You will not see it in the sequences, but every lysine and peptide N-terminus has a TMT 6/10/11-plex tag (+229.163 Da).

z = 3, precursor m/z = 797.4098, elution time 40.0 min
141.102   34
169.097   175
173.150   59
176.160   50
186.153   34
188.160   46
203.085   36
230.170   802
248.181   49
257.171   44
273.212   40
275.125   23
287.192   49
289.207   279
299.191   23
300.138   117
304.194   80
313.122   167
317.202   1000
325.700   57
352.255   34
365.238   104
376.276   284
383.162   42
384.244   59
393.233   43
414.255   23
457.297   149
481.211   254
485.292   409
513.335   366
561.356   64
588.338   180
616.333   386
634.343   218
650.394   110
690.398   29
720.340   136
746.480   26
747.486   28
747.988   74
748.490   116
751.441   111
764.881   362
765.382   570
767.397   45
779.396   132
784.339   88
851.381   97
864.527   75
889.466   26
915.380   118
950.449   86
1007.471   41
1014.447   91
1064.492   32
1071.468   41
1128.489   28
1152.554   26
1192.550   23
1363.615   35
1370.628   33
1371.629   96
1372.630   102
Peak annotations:
m/z 376.276: y1
m/z 513.335: y2
m/z 257.171: y2^2
m/z 650.394: y3
m/z 325.700: y3^2
m/z 751.441: y4
m/z 864.527: y5
m/z 393.233: b1
m/z 784.339: b4
m/z 915.380: b5
m/z 1014.447: b6
m/z 1071.468: b7
m/z 1128.489: b8
m/z 720.340: b4-CH4SO
m/z 851.381: b5-CH4SO
m/z 950.449: b6-CH4SO
m/z 1007.471: b7-CH4SO
m/z 1064.492: b8-CH4SO
m/z 1192.550: b9-CH4SO
m/z 1363.615: b11-CH4SO
m/z 365.238: a1
m/z 230.170: tag ion
Assignment: YM(ox)EDMVGGQGNVLTHHK
Est. probability: 90%
Modified residues: oxidation on M2 | Molecular formula: C97[13C]8H166N26[15N]2O31S2 | Precursor mass error: +6.3 ppm | Bond coverage: 11 of 16 | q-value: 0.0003 | From protein: Proline dehydrogenase 1, mitochondrial (slgA, Q04499) | Position in protein: 331-347 | Organism: Drosophila melanogaster

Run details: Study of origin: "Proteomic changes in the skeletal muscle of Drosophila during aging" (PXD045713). The material is from Drosophila melanogaster. The sample: run type: fraction series; strain: w1118; material: thorax (skeletal muscle), male; mixed conditions: age 1 week and 8 weeks; fraction: 15. Protease for the digest: trypsin. Instrument: Orbitrap Fusion; fragmentation: HCD.